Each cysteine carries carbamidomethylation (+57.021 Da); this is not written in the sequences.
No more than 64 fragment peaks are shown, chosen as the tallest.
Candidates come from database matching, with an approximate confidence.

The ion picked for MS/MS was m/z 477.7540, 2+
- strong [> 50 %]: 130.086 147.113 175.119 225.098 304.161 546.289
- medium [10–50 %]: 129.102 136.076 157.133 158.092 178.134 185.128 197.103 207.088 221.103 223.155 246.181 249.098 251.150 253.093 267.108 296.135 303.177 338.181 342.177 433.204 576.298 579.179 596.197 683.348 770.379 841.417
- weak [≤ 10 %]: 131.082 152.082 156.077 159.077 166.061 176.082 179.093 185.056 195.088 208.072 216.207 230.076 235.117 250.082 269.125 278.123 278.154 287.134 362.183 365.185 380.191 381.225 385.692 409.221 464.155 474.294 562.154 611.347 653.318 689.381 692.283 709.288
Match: LASHIEER
Conf.: 0.99
PTMs: none
Precursor mass error: +0.4 ppm
Intensity explained: 57%
Bonds covered: 7 of 7
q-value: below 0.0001
From protein: Uracil phosphoribosyltransferase (upp, B4EY88)
Organism: Proteus mirabilis
Measured neutral mass: 953.493 Da
Residues the ladder does not order: none
Marked peaks: 131.082 [internal-AS-CO]; 157.133 [a2]; 158.092 [y1-NH3]; 159.077 [internal-AS]; 175.119 [y1]; 185.128 [b2]; 197.103 [internal-SH-CO]; 207.088 [internal-SH-H2O]; 223.155 [internal-HI-CO]; 225.098 [internal-SH]; 251.150 [internal-HI]; 278.123 [internal-ASH-H2O]; 287.134 [y2-NH3]; 296.135 [internal-ASH]; 304.161 [y2]; 338.181 [internal-SHI]; 342.177 [y5 2+]; 362.183 [internal-HIE-H2O]; 380.191 [internal-HIE]; 381.225 [a4]; 385.692 [y6 2+]; 409.221 [b4]; 433.204 [y3]; 546.289 [y4]; 683.348 [y5]; 770.379 [y6]; 841.417 [y7]

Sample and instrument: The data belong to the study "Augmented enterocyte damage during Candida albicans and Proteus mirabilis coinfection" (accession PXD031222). The study covers Candida albicans and Proteus mirabilis HI4320. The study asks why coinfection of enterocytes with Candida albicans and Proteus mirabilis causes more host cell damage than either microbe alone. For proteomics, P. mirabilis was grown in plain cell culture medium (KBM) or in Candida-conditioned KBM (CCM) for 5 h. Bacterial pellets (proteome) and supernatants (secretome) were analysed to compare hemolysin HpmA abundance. Proteolysis was carried out with trypsin. Note that the instrument was Q Exactive HF.